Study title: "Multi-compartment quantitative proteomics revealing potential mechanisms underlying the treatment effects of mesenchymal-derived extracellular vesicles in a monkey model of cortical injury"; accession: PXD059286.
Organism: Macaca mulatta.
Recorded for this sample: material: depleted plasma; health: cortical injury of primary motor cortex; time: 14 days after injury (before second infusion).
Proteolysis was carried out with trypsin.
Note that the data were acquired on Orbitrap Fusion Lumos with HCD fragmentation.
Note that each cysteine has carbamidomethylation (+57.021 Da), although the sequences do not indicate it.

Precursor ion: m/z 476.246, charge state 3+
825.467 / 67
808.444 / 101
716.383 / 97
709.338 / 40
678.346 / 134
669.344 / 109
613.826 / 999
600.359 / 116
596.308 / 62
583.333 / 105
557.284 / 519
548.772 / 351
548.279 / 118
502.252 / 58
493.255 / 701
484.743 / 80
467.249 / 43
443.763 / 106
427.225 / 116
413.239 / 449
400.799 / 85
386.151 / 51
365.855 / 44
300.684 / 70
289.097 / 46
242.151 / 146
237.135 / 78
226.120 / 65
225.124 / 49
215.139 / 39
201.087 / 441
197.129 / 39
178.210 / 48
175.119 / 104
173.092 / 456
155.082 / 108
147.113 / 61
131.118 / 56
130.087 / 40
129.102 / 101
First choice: AELQCPQPATRR (99%)
PTMs: only the fixed ones; Chemical formula: C58H99N21O19S; Monoisotopic mass: 1425.7147 Da; Share of listed intensity explained: 80%; Bond coverage: 7 of 11; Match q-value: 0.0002; Precursor neutral mass: 1425.716 Da; Order taken from the database: P6-Q7, P8-R11
Peaks accounted for: y(10)++ at 613.83, y(8)++ at 493.26, y(9)++ at 557.28, a(2) at 173.09, y(7)++ at 413.24, b(2) at 201.09, y(9)-NH3++ at 548.77, int. LQ at 242.15, y(11)++ at 678.35, y(9)-H2O++ at 548.28, y(5) at 600.36, y(11)-H2O++ at 669.34, y(5)-NH3 at 583.33, y(1) at 175.12, y(7)-NH3 at 808.44, y(8)-NH3++ at 484.74, y(5)++ at 300.68, y(7) at 825.47, int. PQ at 226.12, int. QCP at 386.15, int. QC at 289.10